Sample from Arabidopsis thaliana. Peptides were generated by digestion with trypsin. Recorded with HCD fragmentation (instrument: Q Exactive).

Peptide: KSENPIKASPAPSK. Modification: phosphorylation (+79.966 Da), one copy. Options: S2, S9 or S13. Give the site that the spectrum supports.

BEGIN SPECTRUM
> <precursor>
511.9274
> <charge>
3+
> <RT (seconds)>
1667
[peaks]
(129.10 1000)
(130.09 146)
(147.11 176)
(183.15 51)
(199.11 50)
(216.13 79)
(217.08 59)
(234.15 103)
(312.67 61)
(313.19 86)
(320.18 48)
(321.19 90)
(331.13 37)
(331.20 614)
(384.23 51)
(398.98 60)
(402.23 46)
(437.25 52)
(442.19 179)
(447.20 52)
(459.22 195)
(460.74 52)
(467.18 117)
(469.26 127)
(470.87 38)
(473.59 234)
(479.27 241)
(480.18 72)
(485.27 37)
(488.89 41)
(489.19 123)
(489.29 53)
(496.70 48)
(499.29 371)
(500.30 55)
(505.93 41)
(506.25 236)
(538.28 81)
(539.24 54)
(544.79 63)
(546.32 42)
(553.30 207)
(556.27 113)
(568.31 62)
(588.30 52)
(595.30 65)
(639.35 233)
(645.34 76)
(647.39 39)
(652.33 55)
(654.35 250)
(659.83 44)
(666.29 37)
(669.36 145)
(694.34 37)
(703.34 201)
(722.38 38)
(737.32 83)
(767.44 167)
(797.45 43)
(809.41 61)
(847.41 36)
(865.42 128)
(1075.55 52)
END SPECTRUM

Answer: S9 (KSENPIKAS(ph)PAPSK). y2 at 234.15, y3 at 331.20 and y5 at 499.29 will fit S9 but will not fit S13. The signal assigned to b4 at 459.22, b6 at 669.36 and y8 at 865.42 is compatible with S9 and not with S2.

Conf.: 99%
Peak identities:
y1 147.11
y2 234.15
y3 331.20
y4 402.23
y5 499.29
y6 666.29
y7 737.32
y8 865.42
y10 1075.55
y10 2+ 538.28
y11 2+ 595.30
y12 2+ 659.83
y13 2+ 703.34
b2 216.13
b4 459.22
b5 556.27
b6 669.36
b7 797.45
b13 2+ 694.34
y1-H2O 129.10
y1-NH3 130.09
y3-H2O 313.19
y4-H2O 384.23
y6-H3PO4 568.31
y7-H3PO4 639.35
y7-H3PO4 2+ 320.18
y8-H3PO4 767.44
y8-H2O 847.41
y10-H3PO4 2+ 489.29
y11-H3PO4 2+ 546.32
y13-H3PO4 2+ 654.35
b2-NH3 199.11
b4-NH3 442.19
b6-NH3 652.33
b9-H3PO4 2+ 469.26
b11-H3PO4 2+ 553.30
b13-H3PO4 2+ 645.34
prec-H3PO4 3+ 479.27
prec-H2O 3+ 505.93
prec-NH3 3+ 506.25
SE internal 217.08
SEN internal 331.13